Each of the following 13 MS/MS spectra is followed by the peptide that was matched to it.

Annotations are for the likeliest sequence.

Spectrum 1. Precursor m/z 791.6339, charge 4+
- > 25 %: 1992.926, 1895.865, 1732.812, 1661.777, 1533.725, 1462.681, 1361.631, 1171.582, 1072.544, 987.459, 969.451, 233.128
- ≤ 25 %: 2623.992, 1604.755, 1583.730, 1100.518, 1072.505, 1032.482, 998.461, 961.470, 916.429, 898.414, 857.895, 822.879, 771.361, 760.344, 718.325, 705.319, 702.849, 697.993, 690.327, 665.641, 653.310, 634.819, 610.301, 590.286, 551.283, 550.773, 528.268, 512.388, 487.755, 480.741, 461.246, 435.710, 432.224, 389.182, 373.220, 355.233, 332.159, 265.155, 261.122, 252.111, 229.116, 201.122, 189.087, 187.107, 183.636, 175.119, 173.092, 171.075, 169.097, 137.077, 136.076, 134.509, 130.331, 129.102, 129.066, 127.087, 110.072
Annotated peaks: 110.072: imm(H); 129.066: AG internal; 136.076: imm(Y); 137.077: imm(Y) M+1; 169.097: AP internal; 173.092: TA internal; 175.119: y1+; 201.122: a2+; 229.116: b2+; 233.128: PY-CO internal; 261.122: PY internal; 332.159: APY internal; 389.182: PYAG internal; 461.246: y5+; 487.755: y9++; 550.773: b10++; 590.286: y6+; 634.819: b12++; 690.327: a6+; 705.319: y7+; 718.325: b6+; 822.879: y18-NH3++; 857.895: y19-H2O++; 898.414: b8-H2O+; 916.429: b8+; 969.451: b9-H2O+; 987.459: b9+; 1032.482: y22++; 1171.582: b11+; 1361.631: y14+; 1462.681: y15+; 1533.725: y16+; 1604.755: y17+; 1661.777: y18+; 1732.812: y19+; 1895.865: y20+; 1992.926: y21+
Rank 1: VETHNHPTAIAPYAGAATGSGGEIRDEGATGR
How sure: very high
Runners-up: n/a
Formula: C132H207N43O48; Monoisotopic mass: 3162.5079 Da; Cleavages seen: 18 of 31; Precursor neutral mass: 3162.506 Da

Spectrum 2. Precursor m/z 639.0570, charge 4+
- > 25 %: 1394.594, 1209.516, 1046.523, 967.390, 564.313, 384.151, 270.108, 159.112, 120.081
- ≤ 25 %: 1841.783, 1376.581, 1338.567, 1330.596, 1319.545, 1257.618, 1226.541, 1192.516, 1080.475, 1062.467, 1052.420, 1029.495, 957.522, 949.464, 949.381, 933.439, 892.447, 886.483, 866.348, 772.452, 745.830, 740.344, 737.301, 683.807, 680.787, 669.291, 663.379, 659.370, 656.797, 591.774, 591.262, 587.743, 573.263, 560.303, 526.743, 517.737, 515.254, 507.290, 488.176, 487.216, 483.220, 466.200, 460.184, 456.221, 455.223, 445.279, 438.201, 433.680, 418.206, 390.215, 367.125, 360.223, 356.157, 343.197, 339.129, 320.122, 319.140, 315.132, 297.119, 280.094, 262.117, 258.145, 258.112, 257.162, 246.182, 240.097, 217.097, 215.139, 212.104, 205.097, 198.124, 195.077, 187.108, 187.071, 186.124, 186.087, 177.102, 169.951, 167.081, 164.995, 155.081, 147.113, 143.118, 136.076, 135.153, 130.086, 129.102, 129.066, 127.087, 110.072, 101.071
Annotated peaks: 101.071: imm(Q); 110.072: imm(H); 120.081: imm(F); 127.087: PG-CO internal; 129.102: y1-H2O+; 130.086: y1-NH3+; 147.113: y1+; 155.081: PG internal; 159.112: a2+; 177.102: GF-CO internal; 186.087: QG internal; 187.108: b2+; 205.097: GF internal; 215.139: TL internal; 246.182: y2+; 262.117: FN internal; 270.108: PGD internal; 319.140: GFN internal; 343.197: y3-NH3+; 360.223: y3+; 384.151: PGDN internal; 418.206: NVGF internal; 433.680: b7++; 483.220: PGDNV internal; 507.290: y4+; 515.254: y10-NH3++; 564.313: y5+; 663.379: y6+; 669.291: b11++; 737.301: b6+; 745.830: b13-NH3++; 866.348: b7+; 892.447: y8+; 949.381: b8-H2O+; 949.464: y9+; 967.390: b8+; 1029.495: y10-NH3+; 1046.523: y10+; 1062.467: b9-H2O+; 1080.475: b9+; 1209.516: b10+; 1330.596: b12-CH4SO+; 1376.581: b12-H2O+; 1394.594: b12+
Rank 1: SVEM(+15.99)HHETLEQGLPGDNVGFNVK
How sure: very high
Runners-up: n/a
Formula: C109H169N31O38S; Monoisotopic mass: 2552.1966 Da; Cleavages seen: 17 of 22; Precursor neutral mass: 2552.199 Da

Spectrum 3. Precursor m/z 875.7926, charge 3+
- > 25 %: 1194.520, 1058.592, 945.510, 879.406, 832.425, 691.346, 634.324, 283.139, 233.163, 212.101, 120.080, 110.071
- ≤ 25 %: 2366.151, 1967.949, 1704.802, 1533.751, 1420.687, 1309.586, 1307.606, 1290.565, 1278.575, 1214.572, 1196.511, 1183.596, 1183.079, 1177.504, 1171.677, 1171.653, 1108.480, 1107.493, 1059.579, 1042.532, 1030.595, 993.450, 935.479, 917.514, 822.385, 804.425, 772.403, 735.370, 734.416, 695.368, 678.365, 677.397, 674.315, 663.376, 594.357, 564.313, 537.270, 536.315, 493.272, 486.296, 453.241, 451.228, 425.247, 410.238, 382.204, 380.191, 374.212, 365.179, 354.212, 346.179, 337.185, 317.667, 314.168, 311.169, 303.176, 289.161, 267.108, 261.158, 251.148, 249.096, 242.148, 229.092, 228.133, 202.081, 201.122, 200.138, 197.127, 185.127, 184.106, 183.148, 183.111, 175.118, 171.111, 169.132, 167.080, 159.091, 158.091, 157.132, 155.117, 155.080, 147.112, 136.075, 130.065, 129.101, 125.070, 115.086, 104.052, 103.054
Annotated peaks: 104.052: imm(M); 110.071: imm(H); 120.080: imm(F); 157.132: AL-CO internal; 158.091: y1-NH3+; 171.111: AV internal; 175.118: y1+; 183.111: LS-H2O internal; 184.106: PN-CO internal; 185.127: AL internal; 201.122: LS internal; 202.081: SN internal; 212.101: PN internal; 229.092: NN internal; 233.163: a2+; 242.148: AVA internal; 249.096: EH-H2O internal; 251.148: HL internal; 261.158: b2+; 267.108: EH internal; 283.139: PNA internal; 303.176: y3+; 314.168: ALE internal; 317.667: y6++; 346.179: y7++; 374.212: y4+; 380.191: LEH internal; 382.204: PNAV internal; 451.228: ALEH internal; 453.241: PNAVA internal; 493.272: LEHL internal; 634.324: y6+; 674.315: y7-NH3+; 691.346: y7+; 822.385: y8+; 879.406: y9+; 993.450: y10+; 1107.493: y11+; 1177.504: y12-NH3+; 1194.520: y12+; 1307.606: y13+; 1420.687: y14+
Rank 1: FLPNAVALEHLILSNNGMGP(+15.99)FAGAR
How sure: very high
Runners-up: n/a
Formula: C118H185N33O33S; Monoisotopic mass: 2624.3533 Da; Cleavages seen: 13 of 24; Precursor neutral mass: 2624.356 Da

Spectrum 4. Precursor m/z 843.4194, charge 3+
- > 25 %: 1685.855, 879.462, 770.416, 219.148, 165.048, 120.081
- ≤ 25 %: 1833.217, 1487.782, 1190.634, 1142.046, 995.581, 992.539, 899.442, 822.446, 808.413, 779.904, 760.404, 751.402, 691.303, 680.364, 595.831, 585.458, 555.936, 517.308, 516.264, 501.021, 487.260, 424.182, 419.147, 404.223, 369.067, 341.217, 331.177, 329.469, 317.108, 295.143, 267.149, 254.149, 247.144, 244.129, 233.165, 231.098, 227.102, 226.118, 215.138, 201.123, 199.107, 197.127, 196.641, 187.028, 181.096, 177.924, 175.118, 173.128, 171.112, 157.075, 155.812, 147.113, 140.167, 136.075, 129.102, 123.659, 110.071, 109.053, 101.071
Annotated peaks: 101.071: imm(Q); 120.081: imm(F); 136.075: imm(Y); 171.112: IG internal; 175.118: y1+; 181.096: PT-H2O internal; 197.127: TI-H2O internal; 199.107: PT internal; 215.138: TI internal; 219.148: a2+; 227.102: EP internal; 247.144: b2+; 317.108: SND internal; 404.223: y3+; 517.308: y4+; 595.831: y11++; 680.364: y5+; 751.402: y6+; 822.446: y7+; 879.462: y8+; 992.539: y9+; 1190.634: y11+
Rank 1: FVSNDFQENKEPTIGAAYLTQR
How sure: high
Runners-up: n/a
Formula: C112H170N30O37; Monoisotopic mass: 2527.2343 Da; Cleavages seen: 10 of 21; Precursor neutral mass: 2527.236 Da

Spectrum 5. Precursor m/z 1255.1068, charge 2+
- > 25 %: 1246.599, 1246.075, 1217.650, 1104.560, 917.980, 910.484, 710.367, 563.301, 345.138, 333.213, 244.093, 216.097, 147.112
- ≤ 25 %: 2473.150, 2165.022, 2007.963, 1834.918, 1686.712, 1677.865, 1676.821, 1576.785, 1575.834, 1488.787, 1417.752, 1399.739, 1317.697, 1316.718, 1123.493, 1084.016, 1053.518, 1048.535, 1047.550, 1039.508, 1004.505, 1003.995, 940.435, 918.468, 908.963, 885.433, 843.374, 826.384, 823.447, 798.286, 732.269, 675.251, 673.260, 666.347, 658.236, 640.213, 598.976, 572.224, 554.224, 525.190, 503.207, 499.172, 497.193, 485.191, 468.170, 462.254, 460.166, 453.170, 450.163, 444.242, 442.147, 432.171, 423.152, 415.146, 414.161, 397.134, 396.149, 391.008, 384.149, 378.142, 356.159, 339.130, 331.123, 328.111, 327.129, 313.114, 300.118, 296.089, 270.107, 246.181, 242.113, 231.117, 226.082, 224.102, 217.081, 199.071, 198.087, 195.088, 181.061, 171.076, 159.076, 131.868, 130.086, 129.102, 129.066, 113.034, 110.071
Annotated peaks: 110.071: imm(H); 129.066: AG internal; 129.102: y1-H2O+; 130.086: y1-NH3+; 147.112: y1+; 159.076: SA internal; 195.088: GH internal; 198.087: b2-H2O+; 199.071: b2-NH3+; 216.097: b2+; 217.081: ES internal; 226.082: NE-H2O internal; 244.093: NE internal; 246.181: y2+; 313.114: NES-H2O internal; 327.129: b3-H2O+; 328.111: b3-NH3+; 331.123: NES internal; 333.213: y3+; 345.138: b3+; 414.161: b4-H2O+; 415.146: b4-NH3+; 432.171: b4+; 444.242: y4-H2O+; 462.254: y4+; 485.191: b5-H2O+; 503.207: b5+; 563.301: y5+; 658.236: b7-NH3+; 675.251: b7+; 710.367: y6+; 732.269: b8+; 823.447: y7+; 908.963: y18-H2O++; 910.484: y8+; 917.980: y18++; 1003.995: y20++; 1004.505: y20++ M+1; 1039.508: y21++; 1047.550: y9+; 1104.560: y10+; 1123.493: b23-H2O++; 1217.650: y11+; 1246.599: parent-NH3++; 1316.718: y12+; 1399.739: y13-H2O+; 1417.752: y13+; 1488.787: y14+; 1575.834: y15+; 1834.918: y18+
Rank 1: TNESAGDGTTSATVLGHSIFTESVK
How sure: very high
Runners-up: n/a
Formula: C105H169N29O42; Monoisotopic mass: 2508.1980 Da; Cleavages seen: 21 of 24; Precursor neutral mass: 2508.199 Da

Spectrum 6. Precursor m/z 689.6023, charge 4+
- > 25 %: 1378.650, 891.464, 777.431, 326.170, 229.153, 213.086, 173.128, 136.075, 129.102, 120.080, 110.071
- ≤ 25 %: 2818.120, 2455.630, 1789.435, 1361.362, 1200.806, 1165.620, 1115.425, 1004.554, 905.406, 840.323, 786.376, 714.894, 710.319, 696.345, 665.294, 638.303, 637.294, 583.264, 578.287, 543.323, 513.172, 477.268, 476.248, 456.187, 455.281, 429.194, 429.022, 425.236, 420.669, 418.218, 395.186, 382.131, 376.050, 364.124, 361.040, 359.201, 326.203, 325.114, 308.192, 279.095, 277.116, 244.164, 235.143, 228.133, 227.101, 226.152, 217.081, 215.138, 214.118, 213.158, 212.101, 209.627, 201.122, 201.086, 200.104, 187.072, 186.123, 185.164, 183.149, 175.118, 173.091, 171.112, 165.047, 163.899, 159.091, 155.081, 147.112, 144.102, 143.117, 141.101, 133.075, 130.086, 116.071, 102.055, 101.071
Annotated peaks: 102.055: imm(E); 110.071: imm(H); 120.080: imm(F); 175.118: y1+; 228.133: y4-NH3++; 326.170: PDL internal; 359.201: y3+; 364.124: b3-H2O+; 382.131: b3+; 420.669: b7-H2O++; 425.236: IVPD internal; 456.187: b8-H2O++; 513.172: b4+; 543.323: y5+; 714.894: y13++; 777.431: y7+; 840.323: b7-H2O+; 891.464: y8+; 1004.554: y9+; 1115.425: b10+
Rank 1: HEDMPFTAEGIVPDLVINPHAIPSR
How sure: high
Runners-up: n/a
Formula: C123H191N33O37S; Monoisotopic mass: 2754.3799 Da; Cleavages seen: 10 of 24; Precursor neutral mass: 2754.380 Da

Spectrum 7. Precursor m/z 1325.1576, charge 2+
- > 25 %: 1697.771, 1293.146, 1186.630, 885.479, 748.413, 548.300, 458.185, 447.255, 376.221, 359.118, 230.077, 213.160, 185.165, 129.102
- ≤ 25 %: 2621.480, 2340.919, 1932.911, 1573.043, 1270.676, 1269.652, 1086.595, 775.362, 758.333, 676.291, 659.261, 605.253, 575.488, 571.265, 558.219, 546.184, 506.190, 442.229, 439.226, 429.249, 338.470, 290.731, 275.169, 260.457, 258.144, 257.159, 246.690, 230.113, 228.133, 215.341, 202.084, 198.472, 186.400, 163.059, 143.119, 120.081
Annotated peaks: 120.081: imm(F); 129.102: y1-H2O+; 185.165: a2+; 213.160: b2+; 228.133: IN internal; 230.077: ND internal; 230.113: TQ internal; 257.159: y2-H2O+; 258.144: y2-NH3+; 275.169: y2+; 359.118: NDE internal; 376.221: y3+; 429.249: y4-H2O+; 439.226: TTVH internal; 442.229: b4+; 447.255: y4+; 506.190: NDEF internal; 548.300: y5+; 571.265: b5+; 748.413: y7+; 758.333: b7-NH3+; 775.362: b7+; 885.479: y8+; 1186.630: y11+
Rank 1: VINDEFGIEEGLM(+15.99)TTVHSITATQK
How sure: high
Runners-up: n/a
Formula: C114H185N29O41S; Monoisotopic mass: 2648.3003 Da; Cleavages seen: 11 of 23; Precursor neutral mass: 2648.301 Da

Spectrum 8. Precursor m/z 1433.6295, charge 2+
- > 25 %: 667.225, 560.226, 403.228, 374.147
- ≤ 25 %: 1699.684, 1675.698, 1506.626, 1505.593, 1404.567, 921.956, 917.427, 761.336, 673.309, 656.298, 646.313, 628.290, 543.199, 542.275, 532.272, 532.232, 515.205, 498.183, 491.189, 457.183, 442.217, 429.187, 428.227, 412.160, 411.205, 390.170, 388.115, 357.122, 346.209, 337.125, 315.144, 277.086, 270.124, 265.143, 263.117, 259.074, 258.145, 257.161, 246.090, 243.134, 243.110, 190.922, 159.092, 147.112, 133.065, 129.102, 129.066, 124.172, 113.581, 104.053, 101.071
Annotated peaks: 101.071: imm(Q); 104.053: imm(M); 129.102: y1-H2O+; 147.112: y1+; 159.092: imm(W); 246.090: b2+; 357.122: b3-NH3+; 374.147: b3+; 390.170: LEM(+15.99) internal; 428.227: QWL internal; 429.187: NQW internal; 532.232: a4+; 543.199: b4-NH3+; 560.226: b4+; 673.309: b5+; 761.336: y7+; 917.427: y9+
Rank 1: MNQWLEM(+15.99)EIGITGGEEDGVNNEAADK
How sure: high
Runners-up: n/a
Formula: C118H184N32O47S2; Monoisotopic mass: 2865.2433 Da; Cleavages seen: 7 of 25; Precursor neutral mass: 2865.244 Da

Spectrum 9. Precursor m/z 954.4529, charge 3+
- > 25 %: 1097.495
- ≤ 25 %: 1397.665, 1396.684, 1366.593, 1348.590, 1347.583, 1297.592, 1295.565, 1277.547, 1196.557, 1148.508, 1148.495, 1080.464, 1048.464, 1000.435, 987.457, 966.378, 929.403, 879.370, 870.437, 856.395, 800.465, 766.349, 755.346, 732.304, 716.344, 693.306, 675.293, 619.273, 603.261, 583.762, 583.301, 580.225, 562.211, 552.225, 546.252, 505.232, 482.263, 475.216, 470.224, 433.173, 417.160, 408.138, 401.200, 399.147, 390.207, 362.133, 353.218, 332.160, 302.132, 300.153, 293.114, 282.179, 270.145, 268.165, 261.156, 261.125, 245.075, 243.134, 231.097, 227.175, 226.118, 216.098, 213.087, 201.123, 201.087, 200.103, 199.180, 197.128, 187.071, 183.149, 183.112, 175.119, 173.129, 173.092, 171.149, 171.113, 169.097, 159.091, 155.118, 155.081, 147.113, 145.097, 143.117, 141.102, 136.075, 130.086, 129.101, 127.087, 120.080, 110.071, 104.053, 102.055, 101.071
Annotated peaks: 101.071: imm(Q); 102.055: imm(E); 120.080: imm(F); 136.075: imm(Y); 141.102: PA-CO internal; 143.117: LG-CO internal; 145.097: a2+; 155.081: b2-H2O+; 169.097: PA internal; 171.113: LG internal; 173.092: b2+; 173.129: VT-CO internal; 175.119: y1+; 183.112: VT-H2O internal; 187.071: GE internal; 197.128: VP internal; 201.087: AE internal; 201.123: VT internal; 213.087: TE-H2O internal; 216.098: SQ internal; 231.097: TE internal; 245.075: ED internal; 268.165: VPA internal; 300.153: LGE internal; 302.132: b3+; 332.160: PAY internal; 390.207: y3+; 399.147: b4-H2O+; 401.200: VTEA internal; 408.138: EDY internal; 417.160: b4+; 505.232: y4+; 552.225: a5+; 562.211: b5-H2O+; 580.225: b5+; 619.273: y5+; 675.293: b6-H2O+; 693.306: b6+; 732.304: b7-H2O+; 766.349: y6+; 879.370: b8+; 929.403: y7+; 1000.435: y8+; 1080.464: y9-NH3+; 1097.495: y9+; 1148.508: b11-H2O+; 1196.557: y10+; 1277.547: b12-H2O+; 1295.565: b12+; 1297.592: y11+; 1348.590: b13-H2O+; 1366.593: b13+; 1396.684: y12+
Rank 1: TAEDYLGESVTEAVVTVPAYFNDSQR
How sure: very high
Runners-up: n/a
Formula: C125H189N31O46; Monoisotopic mass: 2860.3403 Da; Cleavages seen: 19 of 25; Precursor neutral mass: 2860.337 Da

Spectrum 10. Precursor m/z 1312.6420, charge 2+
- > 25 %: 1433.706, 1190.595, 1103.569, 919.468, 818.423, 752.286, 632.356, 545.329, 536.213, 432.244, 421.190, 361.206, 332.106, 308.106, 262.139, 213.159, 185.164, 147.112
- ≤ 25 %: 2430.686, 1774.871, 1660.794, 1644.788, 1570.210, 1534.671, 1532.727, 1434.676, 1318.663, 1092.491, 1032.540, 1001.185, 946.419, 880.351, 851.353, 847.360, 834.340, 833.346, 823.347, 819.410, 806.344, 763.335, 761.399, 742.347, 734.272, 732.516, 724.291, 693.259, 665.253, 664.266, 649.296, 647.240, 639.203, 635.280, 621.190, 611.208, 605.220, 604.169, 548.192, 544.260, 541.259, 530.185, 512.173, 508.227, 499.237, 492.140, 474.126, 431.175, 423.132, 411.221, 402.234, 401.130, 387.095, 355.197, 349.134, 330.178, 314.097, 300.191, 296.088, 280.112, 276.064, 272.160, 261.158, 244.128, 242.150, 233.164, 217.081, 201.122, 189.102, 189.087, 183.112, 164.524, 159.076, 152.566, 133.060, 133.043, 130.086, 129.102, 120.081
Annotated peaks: 120.081: imm(F); 129.102: y1-H2O+; 130.086: y1-NH3+; 133.043: imm(C(cam)); 147.112: y1+; 159.076: SA internal; 183.112: SL-H2O internal; 185.164: a2+; 189.087: SE-CO internal; 201.122: SL internal; 213.159: b2+; 217.081: SE internal; 233.164: FL-CO internal; 242.150: LQ internal; 244.128: y2-H2O+; 261.158: FL internal; 262.139: y2+; 272.160: SAI internal; 276.064: DC(+57.02) internal; 280.112: C(+57.02)F-CO internal; 300.191: b3+; 308.106: C(+57.02)F internal; 314.097: SED-H2O internal; 332.106: SED internal; 361.206: y3+; 411.221: b4-H2O+; 421.190: C(+57.02)FL internal; 423.132: DC(+57.02)F internal; 431.175: VSED internal; 432.244: y4+; 492.140: SEDC(+57.02) internal; 536.213: DC(+57.02)FL internal; 544.260: b5+; 545.329: y5+; 632.356: y6+; 761.399: y7+; 818.423: y8+; 833.346: b7-H2O+; 851.353: b7+; 919.468: y9+; 946.419: b8-H2O+; 1032.540: y10+; 1092.491: b9+; 1318.663: y13+; 1433.706: y14+
Rank 1: LVSEDC(+57.02)FLQVDQSAITGESLAVDK
How sure: very high
Runners-up: n/a
Formula: C112H182N28O42S; Monoisotopic mass: 2623.2687 Da; Cleavages seen: 17 of 23; Precursor neutral mass: 2623.269 Da

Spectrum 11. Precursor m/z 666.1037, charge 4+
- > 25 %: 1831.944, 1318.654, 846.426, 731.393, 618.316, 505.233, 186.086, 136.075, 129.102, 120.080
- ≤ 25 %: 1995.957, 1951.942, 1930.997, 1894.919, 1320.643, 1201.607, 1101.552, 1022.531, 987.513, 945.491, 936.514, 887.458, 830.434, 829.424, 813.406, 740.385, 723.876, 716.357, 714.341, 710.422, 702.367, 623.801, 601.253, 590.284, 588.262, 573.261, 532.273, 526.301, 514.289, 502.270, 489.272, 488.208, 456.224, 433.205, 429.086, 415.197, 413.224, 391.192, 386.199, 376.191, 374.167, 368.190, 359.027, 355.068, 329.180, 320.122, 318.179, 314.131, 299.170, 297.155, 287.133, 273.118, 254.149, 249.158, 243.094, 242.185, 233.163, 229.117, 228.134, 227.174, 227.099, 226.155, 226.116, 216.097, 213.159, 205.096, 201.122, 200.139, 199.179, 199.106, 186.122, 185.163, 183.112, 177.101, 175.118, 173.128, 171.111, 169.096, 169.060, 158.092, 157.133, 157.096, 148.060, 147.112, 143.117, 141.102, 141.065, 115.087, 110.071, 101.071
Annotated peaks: 120.080: imm(F); 129.102: VG-CO internal; 148.060: y1+; 157.096: VG internal; 158.092: a2+; 169.060: b2-NH3+; 173.128: SL-CO internal; 177.101: GF-CO internal; 183.112: SL-H2O internal; 185.163: LV-CO internal; 186.086: b2+; 199.106: PE-CO internal; 199.179: II-CO internal; 200.139: NI-CO internal; 201.122: SL internal; 205.096: GF internal; 213.159: LV internal; 216.097: GAS internal; 226.155: KP internal; 227.099: PE internal; 227.174: II internal; 228.134: NI internal; 229.117: ID internal; 242.185: LK internal; 273.118: GGAS internal; 287.133: y2-NH3+; 299.170: b3+; 318.179: GFL internal; 320.122: DGF internal; 329.180: GASL internal; 374.167: y3-NH3+; 391.192: y3+; 415.197: y7-NH3++; 433.205: IDGF internal; 488.208: y4-NH3+; 505.233: y4+; 588.262: PEFVD internal; 601.253: b6-NH3+; 618.316: y5+; 714.341: b7-NH3+; 723.876: y12++; 731.393: y6+; 813.406: b8-NH3+; 830.434: b8+; 846.426: y7+; 887.458: b9+; 945.491: y8+; 1022.531: b20++; 1318.654: y11+; 1831.944: y17+; 1930.997: b19+
Rank 1: ANIDGFLVGGASLKPEFVDIINSRE
How sure: very high
Runners-up: n/a
Formula: C119H189N31O38; Monoisotopic mass: 2660.3810 Da; Cleavages seen: 13 of 24; Precursor neutral mass: 2660.386 Da

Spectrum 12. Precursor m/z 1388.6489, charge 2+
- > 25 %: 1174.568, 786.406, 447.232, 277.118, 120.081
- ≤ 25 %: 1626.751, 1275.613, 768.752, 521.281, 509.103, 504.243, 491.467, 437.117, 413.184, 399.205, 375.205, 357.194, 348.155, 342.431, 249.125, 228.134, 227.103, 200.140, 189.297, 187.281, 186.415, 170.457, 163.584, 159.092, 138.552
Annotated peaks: 120.081: imm(F); 159.092: imm(W); 200.140: a2+; 227.103: PE internal; 228.134: b2+; 249.125: FE-CO internal; 277.118: FE internal; 348.155: FEA internal; 357.194: b3-H2O+; 375.205: b3+; 447.232: y4+; 504.243: b4+; 786.406: y7+; 1174.568: y10+; 1275.613: y11+; 1626.751: y14+
Rank 1: NLFEAPEWYTSYTPYQPEISQGR
How sure: high
Runners-up: n/a
Formula: C128H178N30O40; Monoisotopic mass: 2775.2817 Da; Cleavages seen: 8 of 22; Precursor neutral mass: 2775.283 Da

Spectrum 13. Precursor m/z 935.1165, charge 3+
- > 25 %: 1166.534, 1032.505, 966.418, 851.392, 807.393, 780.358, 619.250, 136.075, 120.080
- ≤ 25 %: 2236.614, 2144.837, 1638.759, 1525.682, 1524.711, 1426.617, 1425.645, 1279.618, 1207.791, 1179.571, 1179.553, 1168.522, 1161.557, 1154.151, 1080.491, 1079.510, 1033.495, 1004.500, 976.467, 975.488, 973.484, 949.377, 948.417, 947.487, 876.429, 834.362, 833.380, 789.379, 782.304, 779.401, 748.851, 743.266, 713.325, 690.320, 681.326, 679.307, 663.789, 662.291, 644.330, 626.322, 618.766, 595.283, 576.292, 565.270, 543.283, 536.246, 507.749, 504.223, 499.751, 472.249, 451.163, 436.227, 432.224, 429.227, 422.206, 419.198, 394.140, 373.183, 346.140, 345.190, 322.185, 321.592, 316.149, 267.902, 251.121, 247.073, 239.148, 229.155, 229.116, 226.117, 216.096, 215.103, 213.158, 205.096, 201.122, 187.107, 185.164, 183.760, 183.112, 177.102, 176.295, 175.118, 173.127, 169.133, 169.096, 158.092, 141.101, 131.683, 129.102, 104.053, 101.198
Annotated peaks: 104.053: imm(M); 120.080: b2-NH3++; 158.092: y1-NH3+; 173.127: IS-CO internal; 175.118: y1+; 177.102: GF-CO internal; 183.112: IS-H2O internal; 185.164: VI-CO internal; 201.122: IS internal; 205.096: GF internal; 213.158: VI internal; 216.096: TN internal; 229.116: LD internal; 239.148: b2-NH3+; 247.073: MD internal; 316.149: SLD internal; 322.185: y2+; 346.140: MDV internal; 373.183: RTD internal; 394.140: FMD internal; 419.198: y3-NH3+; 436.227: y3+; 451.163: GFMD internal; 472.249: b4+; 507.749: b10-H2O++; 543.283: b5+; 565.270: y4+; 626.322: b6-H2O+; 644.330: b6+; 662.291: y5-NH3+; 679.307: y5+; 681.326: y12-NH3++; 713.325: b13++; 780.358: y6+; 833.380: y7-H2O+; 834.362: y7-NH3+; 851.392: y7+; 947.487: a9+; 948.417: y8-H2O+; 966.418: y8+; 975.488: b9+; 1032.505: b10+; 1079.510: y9+; 1080.491: y19++; 1161.557: b11-H2O+; 1166.534: y10+; 1179.571: b11+; 1279.618: y11+; 1425.645: b13+; 1524.711: b14+
Rank 1: VRTDATFP(+15.99)AGFMDVISLDATNENFR
How sure: very high
Runners-up: n/a
Formula: C122H187N33O41S; Monoisotopic mass: 2802.3283 Da; Cleavages seen: 18 of 24; Precursor neutral mass: 2802.328 Da

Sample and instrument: The protease here was trypsin. Data acquired on Q Exactive. Multiply charged fragments may be listed at their singly charged m/z, since the data were charge-deconvoluted.